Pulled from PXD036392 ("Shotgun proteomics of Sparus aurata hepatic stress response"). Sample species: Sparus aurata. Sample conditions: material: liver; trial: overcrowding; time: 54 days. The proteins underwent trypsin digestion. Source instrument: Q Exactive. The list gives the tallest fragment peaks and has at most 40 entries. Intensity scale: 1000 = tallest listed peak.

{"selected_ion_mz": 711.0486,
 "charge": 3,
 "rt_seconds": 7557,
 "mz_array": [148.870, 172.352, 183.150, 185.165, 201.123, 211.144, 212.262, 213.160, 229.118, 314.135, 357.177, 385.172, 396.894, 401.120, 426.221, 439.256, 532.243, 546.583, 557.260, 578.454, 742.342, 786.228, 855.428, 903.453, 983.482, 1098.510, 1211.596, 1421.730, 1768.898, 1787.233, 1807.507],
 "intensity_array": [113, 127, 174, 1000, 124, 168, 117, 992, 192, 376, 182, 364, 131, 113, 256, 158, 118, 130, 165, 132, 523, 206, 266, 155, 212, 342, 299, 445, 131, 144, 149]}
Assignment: IVLPTDAPILDQINAMHNR
Confidence: firm, 99%
Not ruled out: n/a
Elemental formula: C93H155N27O28S
Monoisotopic mass: 2130.1256 Da
Intensity explained: 80%
Bond coverage: 10 of 18
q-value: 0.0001
Protein: Beta-ureidopropionase (UPB1, A0A671XIF1)
Species: Sparus aurata
Neutral mass: 2130.124 Da
Residues the ladder does not order: I1-V2, P4-A7, P8-I9, N14-A15, H17-R19
Marked peaks:
426.221,y3
557.260,y4
742.342,y6
855.428,y7
983.482,y8
1098.510,y9
1211.596,y10
1421.730,y12
903.453,y16++
213.160,b2
185.165,a2
183.150,LP-CO internal
201.123,LD-CO internal
211.144,LP internal
229.118,LD internal
314.135,PTD internal
357.177,LDQ internal
385.172,PTDA internal
439.256,PILD internal